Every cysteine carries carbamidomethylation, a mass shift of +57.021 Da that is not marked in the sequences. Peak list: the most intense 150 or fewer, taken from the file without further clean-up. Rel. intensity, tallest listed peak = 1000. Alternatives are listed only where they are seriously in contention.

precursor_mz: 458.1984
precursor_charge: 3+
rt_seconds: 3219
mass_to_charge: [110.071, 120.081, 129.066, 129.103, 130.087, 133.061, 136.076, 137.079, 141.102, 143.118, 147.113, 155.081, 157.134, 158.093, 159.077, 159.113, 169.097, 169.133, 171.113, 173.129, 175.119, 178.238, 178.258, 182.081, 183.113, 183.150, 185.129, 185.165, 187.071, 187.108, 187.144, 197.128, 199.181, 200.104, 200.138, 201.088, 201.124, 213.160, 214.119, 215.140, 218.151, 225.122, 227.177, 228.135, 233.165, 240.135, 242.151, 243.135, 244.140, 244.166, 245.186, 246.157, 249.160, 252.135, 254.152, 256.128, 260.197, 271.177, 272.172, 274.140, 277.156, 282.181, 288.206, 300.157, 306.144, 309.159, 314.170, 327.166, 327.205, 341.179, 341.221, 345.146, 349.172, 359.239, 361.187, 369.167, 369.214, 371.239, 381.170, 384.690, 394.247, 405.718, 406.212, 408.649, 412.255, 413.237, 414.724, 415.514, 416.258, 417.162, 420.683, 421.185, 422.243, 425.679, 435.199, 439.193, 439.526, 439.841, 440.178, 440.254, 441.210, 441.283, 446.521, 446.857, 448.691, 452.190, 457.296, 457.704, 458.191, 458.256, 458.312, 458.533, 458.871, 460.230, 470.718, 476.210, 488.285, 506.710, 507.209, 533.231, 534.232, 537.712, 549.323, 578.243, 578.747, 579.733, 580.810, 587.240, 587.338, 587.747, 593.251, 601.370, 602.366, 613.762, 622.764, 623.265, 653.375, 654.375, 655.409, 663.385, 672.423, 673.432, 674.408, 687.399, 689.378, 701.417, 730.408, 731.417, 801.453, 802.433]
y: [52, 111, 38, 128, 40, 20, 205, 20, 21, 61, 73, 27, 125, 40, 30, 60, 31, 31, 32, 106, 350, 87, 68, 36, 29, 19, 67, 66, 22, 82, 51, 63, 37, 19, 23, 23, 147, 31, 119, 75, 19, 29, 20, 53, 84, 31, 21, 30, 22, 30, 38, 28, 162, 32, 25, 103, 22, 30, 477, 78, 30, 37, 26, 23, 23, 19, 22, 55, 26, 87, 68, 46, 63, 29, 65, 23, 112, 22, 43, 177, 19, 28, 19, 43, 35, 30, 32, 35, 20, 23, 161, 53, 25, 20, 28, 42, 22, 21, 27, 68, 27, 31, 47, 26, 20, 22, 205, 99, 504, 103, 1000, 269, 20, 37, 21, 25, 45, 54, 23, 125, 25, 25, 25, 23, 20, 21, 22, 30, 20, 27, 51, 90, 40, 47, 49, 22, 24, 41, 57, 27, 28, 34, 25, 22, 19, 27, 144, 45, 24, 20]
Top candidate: GAAVGLAFDGDADR, carrying a calcium ion in place of two protons (+37.947 Da) at an undetermined site (40%); or another sequence or form (60%)
Measured neutral mass: 1371.573 Da
Peak assignments: 175.12 y1; 533.23 y5; 120.08 imm F; 361.19 y3; 622.76 y12(2+); 613.76 y12-H2O(2+); 439.19 y13(3+); 158.09 y1-NH3; 129.07 b2; 415.51 y12(3+); 587.24 y11(2+); 587.75 y11(2+)+i; 476.21 y4; 534.23 y5+i; 537.71 y10(2+); 578.24 y11-H2O(2+); 623.27 y12(2+)+i; 439.53 y13(3+)+i; 452.19 p-H2O(3+); 578.75 y11-H2O(2+)+i; 200.10 b3

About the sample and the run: The specimen is from Moorella thermoacetica ATCC 39073. Conditions of this sample: strain: ATCC 39073. Protein cleavage by trypsin. Measured on Orbitrap Fusion Lumos (HCD).